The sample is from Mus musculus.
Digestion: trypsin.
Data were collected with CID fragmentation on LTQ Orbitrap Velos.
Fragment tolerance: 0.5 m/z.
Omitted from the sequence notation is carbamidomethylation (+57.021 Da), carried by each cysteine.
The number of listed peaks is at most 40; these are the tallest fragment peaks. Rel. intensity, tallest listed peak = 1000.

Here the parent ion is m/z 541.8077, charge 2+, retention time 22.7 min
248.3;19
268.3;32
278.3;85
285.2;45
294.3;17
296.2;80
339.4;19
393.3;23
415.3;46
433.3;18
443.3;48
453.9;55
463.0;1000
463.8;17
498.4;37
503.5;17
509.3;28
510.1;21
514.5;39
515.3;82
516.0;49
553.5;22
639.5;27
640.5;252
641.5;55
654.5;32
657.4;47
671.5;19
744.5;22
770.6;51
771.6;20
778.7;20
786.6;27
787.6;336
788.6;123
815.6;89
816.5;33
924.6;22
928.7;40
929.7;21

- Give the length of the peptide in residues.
  Residue count: 10.

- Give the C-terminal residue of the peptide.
  Lysine, K.

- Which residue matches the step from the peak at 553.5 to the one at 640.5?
  The residue mass of serine (S) is 87.0, which matches the gap of 87.0.

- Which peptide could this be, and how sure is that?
  SAHFSTLAIK[Label:13C(6)15N(2)] (99%)

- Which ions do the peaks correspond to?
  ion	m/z
y3	339.4
y5	553.5
y6	640.5
y7	787.6
y8	924.6
y8++	463.0
y9++	498.4
b3	296.2
b4	443.3
b7	744.5
b8	815.6
b9	928.7
y7-NH3	770.6
b3-H2O	278.3
a4	415.3
y6 M+1	641.5
y7-NH3 M+1	771.6
y7 M+1	788.6
b8 M+1	816.5
b9 M+1	929.7